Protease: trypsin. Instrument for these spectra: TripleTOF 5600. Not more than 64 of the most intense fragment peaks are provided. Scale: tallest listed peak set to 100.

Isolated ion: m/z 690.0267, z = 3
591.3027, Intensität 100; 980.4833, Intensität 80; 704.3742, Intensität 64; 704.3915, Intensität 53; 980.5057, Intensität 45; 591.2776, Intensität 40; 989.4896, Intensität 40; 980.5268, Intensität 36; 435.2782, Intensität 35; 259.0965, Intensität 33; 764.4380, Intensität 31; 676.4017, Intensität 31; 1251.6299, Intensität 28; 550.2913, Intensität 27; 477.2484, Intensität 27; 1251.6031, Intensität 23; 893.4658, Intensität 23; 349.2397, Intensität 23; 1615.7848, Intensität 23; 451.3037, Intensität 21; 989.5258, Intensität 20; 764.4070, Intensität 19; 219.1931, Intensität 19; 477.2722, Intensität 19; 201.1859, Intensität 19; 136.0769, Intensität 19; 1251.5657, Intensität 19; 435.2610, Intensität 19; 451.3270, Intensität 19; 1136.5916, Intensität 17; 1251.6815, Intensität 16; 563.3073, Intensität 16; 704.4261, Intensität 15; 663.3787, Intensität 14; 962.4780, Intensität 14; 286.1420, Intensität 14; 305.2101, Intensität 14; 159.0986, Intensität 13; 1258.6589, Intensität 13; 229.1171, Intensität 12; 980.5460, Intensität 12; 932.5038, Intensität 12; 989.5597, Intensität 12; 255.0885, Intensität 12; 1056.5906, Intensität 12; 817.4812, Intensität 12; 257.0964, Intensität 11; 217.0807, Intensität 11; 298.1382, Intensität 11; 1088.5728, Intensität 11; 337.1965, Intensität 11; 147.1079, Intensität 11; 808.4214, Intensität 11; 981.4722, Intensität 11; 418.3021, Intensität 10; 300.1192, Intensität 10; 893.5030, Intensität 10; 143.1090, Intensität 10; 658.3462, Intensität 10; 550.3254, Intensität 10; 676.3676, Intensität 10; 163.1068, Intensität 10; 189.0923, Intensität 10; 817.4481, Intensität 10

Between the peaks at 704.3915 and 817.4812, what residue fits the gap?
The gap equals 113.0897 and corresponds to leucine or isoleucine (L/I), which has a residue mass of 113.0841.

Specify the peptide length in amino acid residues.
Length: 16 residues.

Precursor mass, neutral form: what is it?
2067.058 Da. Working: subtract the proton mass 1.00728 from the m/z, then multiply by 3.

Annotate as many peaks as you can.
286.1420 internal IDG, 435.2782 y3, 550.2913 y4, 563.3073 a3, 591.3027 b3, 663.3787 y5, 704.3915 b4, 764.4380 y6, 817.4812 b5, 893.4658 y7, 932.5038 b6, 962.4780 y8-H2O, 980.5057 y8, 989.5258 b7, 1088.5728 b8, 1136.5916 y10, 1251.6299 y11, 1615.7848 b13-H2O

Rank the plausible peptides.
  [iTRAQ8plex]-GDNLIDGVSETLDFLR | 99%

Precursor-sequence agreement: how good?
Error -10.1 ppm vs. calculated m/z 690.0336.

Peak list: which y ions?
y3, y4, y5, y6, y7, y8, y10 and y11.

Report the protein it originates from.
Phosphoglycolate phosphatase (Ahy_A04g021029, A0A445DJ24), residues 33 to 48; number of other genes with the same peptide: 1.

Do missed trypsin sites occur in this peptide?
Count: 0.